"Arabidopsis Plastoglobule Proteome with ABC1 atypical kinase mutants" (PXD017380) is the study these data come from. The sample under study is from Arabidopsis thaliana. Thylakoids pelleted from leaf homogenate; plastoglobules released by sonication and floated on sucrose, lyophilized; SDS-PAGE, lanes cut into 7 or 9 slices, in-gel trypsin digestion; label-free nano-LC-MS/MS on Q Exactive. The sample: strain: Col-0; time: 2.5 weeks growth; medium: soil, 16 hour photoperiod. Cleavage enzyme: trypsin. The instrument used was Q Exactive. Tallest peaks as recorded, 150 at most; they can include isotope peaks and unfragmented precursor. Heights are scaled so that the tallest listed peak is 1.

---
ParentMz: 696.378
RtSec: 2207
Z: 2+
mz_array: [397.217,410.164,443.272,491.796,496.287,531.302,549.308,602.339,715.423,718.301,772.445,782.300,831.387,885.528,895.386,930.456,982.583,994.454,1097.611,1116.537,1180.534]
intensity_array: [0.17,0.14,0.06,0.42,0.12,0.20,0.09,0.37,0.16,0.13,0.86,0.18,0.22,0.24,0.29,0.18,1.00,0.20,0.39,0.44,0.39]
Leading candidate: FFDPLGLAGK[Carbamidomethyl]NR (more likely than not, 70%)
Precursor neutral mass: 1390.741 Da
Fragment ions: y8^2 = 443.272 | y9^2 = 491.796 | y4 = 531.302 | y10^2 = 549.308 | y5 = 602.339 | y6 = 715.423 | y7 = 772.445 | y8 = 885.528 | y9 = 982.583 | y10 = 1097.611